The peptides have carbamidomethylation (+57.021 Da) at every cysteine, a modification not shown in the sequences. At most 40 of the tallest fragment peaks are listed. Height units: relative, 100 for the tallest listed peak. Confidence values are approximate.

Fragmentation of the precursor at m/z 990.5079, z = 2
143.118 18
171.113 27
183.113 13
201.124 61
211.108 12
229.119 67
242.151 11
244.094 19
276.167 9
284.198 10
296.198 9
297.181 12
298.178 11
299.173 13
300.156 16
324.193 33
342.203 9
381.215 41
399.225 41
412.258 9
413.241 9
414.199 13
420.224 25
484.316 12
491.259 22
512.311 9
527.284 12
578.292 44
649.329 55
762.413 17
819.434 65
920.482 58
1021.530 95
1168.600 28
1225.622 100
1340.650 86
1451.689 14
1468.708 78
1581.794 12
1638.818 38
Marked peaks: 276.167: y2+ +SR(+14.02), 420.224: y4+ +GS, 491.259: y5+ +A, 578.292: y6+ +S, 649.329: y7+ +A, 762.413: y8+ +L, 819.434: y9+ +G, 920.482: y10+ +T, 1021.530: y11+ +T, 1168.600: y12+ +F, 1225.622: y13+ +G, 1340.650: y14+ +D, 1468.708: y15+ +Q, 1581.794: y16+ +L, 1638.818: y17+ +G, 229.119: b2+ +EV, 342.203: b3+ +I, 399.225: b4+ +G, 512.311: b5+ +L, 1451.689: y15-NH3+, 211.108: b2-H2O+, 324.193: b3-H2O+, 381.215: b4-H2O+, 201.124: a2+, 484.316: a5+, 143.118: IG-CO internal, 171.113: IG internal, 242.151: LQ internal, 244.094: QD internal, 284.198: IGL internal, 299.173: GLQ internal, 412.258: IGLQ internal, 414.199: GLQD internal
Ranked matches:
- EVIGLQDGFTTGLASAGSSR(+14.02), 0.85
- something unlisted, 0.15
Mods: methylation on R20 | Mass error: +2.7 ppm | Intensity explained: 93% | Protein's organism: Kuenenia stuttgartiensis | Observed mass: 1979.001 Da

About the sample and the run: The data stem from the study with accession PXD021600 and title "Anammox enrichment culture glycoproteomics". Species listed for the study: Candidatus Kuenenia stuttgartensis and Candidatus Brocadia sapporoensis. Sample details: material: enrichment culture biomass. enzyme=trypsin. Spectra from Q Exactive, fragmentation method HCD.